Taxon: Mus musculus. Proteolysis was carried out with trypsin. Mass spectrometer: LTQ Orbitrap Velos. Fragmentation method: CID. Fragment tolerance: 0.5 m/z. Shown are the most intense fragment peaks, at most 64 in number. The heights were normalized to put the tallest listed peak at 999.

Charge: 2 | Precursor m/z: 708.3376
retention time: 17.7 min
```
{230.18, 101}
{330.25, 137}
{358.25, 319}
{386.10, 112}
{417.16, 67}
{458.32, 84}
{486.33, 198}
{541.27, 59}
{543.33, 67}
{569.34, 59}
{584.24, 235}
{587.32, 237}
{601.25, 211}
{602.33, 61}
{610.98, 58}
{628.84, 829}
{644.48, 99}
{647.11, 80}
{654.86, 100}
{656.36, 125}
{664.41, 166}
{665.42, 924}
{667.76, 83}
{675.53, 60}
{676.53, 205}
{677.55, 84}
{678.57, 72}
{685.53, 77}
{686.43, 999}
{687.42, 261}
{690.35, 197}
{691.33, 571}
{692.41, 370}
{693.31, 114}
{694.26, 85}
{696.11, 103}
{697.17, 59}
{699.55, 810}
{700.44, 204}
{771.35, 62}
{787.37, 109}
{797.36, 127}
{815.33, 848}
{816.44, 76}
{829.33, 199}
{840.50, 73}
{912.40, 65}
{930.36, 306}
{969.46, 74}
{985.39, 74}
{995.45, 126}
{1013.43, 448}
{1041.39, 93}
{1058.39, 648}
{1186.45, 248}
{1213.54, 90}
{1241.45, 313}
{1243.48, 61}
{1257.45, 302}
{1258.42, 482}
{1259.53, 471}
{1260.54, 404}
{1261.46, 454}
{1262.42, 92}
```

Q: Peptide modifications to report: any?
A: Yes, it bears a TMT 6/10/11-plex tag on the N-terminus, N-ethylmaleimide on C4 and N-ethylmaleimide on C7.

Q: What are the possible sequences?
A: {"[TMT6plex]-QQTC[Nethylmaleimide]PTC[Nethylmaleimide]R": "99%"}

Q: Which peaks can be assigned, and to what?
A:
m/z 815.33: b4
m/z 699.55: p-H2O(2+)
m/z 1058.39: y7
m/z 1013.43: b6
m/z 358.25: b1
m/z 1241.45: b7
m/z 930.36: y6
m/z 587.32: b3
m/z 584.24: y4-NH3
m/z 601.25: y4
m/z 829.33: y5
m/z 486.33: b2
m/z 330.25: a1
m/z 797.36: b4-H2O
m/z 995.45: b6-H2O
m/z 386.10: y2-NH3
m/z 787.37: a4
m/z 1041.39: y7-NH3
m/z 1213.54: a7
m/z 458.32: a2
m/z 816.44: b4 13C
m/z 985.39: a6
m/z 602.33: y4 13C
m/z 569.34: b3-H2O

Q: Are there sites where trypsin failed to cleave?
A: Missed sites: 0.

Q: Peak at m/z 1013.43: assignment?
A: m/z 1013.43 corresponds to b6, i.e. the first 6 residues (QQTCPT), charge 1+.